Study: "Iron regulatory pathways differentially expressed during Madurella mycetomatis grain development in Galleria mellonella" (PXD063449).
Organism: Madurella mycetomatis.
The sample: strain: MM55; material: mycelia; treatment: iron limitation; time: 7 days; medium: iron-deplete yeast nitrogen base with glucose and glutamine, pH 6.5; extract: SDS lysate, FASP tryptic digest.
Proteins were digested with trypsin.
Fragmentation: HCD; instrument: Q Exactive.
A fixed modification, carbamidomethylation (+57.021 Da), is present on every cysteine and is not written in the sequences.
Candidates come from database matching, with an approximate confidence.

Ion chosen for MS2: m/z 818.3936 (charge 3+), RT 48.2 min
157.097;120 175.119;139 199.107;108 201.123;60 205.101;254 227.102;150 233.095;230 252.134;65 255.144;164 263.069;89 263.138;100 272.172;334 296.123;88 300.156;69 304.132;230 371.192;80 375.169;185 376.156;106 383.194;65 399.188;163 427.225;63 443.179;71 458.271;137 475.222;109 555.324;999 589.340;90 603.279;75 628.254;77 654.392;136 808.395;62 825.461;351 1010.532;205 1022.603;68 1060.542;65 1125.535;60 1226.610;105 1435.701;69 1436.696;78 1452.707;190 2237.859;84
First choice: TMAAIDPTAEPETDGQGNVPSVPR - 99%
Mass error: +2.0 ppm; Share of listed intensity explained: 76%; Cleavages seen: 13 of 23; Protein: peptidylprolyl isomerase (MMYC01_204317, A0A175W8W5); Protein positions: 34-57; Termini: one end was not made by the enzyme
Labelled peaks:
| m/z | ion |
|---|---|
| 175.12 | y(1)+ |
| 199.11 | internal PT |
| 205.10 | a(2)+ |
| 227.10 | internal EP |
| 233.10 | b(2)+ |
| 255.14 | y(2)-NH3+ |
| 272.17 | y(2)+ |
| 300.16 | internal AID |
| 304.13 | b(3)+ |
| 371.19 | internal AAID |
| 375.17 | b(4)+ |
| 399.19 | internal PTAE |
| 443.18 | internal PETD |
| 458.27 | y(4)+ |
| 555.32 | y(5)+ |
| 603.28 | b(6)+ |
| 628.25 | internal PETDGQ |
| 654.39 | y(6)+ |
| 825.46 | y(8)+ |
| 1010.53 | y(10)+ |
| 1226.61 | y(12)+ |
| 1452.71 | y(14)+ |